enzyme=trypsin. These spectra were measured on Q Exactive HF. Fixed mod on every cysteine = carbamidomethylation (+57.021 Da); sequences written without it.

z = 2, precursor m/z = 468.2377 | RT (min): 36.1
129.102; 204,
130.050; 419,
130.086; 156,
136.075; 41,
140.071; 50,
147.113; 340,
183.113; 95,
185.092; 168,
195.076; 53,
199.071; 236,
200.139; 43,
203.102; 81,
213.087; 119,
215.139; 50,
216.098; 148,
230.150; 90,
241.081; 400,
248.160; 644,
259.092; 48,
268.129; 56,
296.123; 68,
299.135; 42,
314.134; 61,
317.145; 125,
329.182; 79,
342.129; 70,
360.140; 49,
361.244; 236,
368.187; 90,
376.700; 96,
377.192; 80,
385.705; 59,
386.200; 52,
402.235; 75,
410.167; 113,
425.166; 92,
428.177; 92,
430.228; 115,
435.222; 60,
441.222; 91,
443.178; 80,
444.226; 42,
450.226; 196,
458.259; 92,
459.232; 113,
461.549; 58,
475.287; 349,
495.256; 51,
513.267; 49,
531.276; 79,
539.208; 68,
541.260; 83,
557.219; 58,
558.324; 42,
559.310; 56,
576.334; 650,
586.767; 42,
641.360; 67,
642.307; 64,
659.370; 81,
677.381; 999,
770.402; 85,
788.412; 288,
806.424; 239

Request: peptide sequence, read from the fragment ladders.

Given a precursor m/z of 468.2377 and a charge of 2+, the neutral mass equals 934.461 Da.

Here is the y series, read from the C-terminus and starting from water plus a proton (19.018):
y1 147.113: +128.095 = K
y2 248.160: +101.047 = T
y3 361.244: +113.084 = L/I
y4 475.287: +114.043 = N
y5 576.334: +101.047 = T
y6 677.381: +101.047 = T
y7 806.424: +129.043 = E
The gap from the last y ion to the whole peptide (MH+) is 129.04, which corresponds to tentatively E

b series (read from the N-terminus; start 1.007, a proton):
b1 130.050: +129.043 = tentatively E
b2 259.092: +129.042 = E
b3 360.140: +101.048 = T

Putting the steps together: <gap 129.043>ETTNLTK. This is not a full sequence. L is written for L/I.

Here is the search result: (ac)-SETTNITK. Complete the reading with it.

Gap 129.043 -> (ac)-S (129.043)
The peptide's calculated mass is 934.461 Da.

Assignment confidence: near certain, 99%
Fragment assignments: 147.11 -> y1+; 248.16 -> y2+; 361.24 -> y3+; 475.29 -> y4+; 576.33 -> y5+; 677.38 -> y6+; 806.42 -> y7+; 130.05 -> b1+; 259.09 -> b2+; 360.14 -> b3+; 129.10 -> y1-H2O+; 130.09 -> y1-NH3+; 230.15 -> y2-H2O+; 458.26 -> y4-NH3+; 558.32 -> y5-H2O+; 559.31 -> y5-NH3+; 659.37 -> y6-H2O+; 788.41 -> y7-H2O+; 241.08 -> b2-H2O+; 342.13 -> b3-H2O+; 443.18 -> b4-H2O+; 557.22 -> b5-H2O+; 459.23 -> parent-H2O++; 185.09 -> int. TT-H2O; 203.10 -> int. TT; 215.14 -> int. IT; 216.10 -> int. TN; 299.14 -> int. TTN-H2O; 317.15 -> int. TTN; 329.18 -> int. TNI; 430.23 -> int. TTNI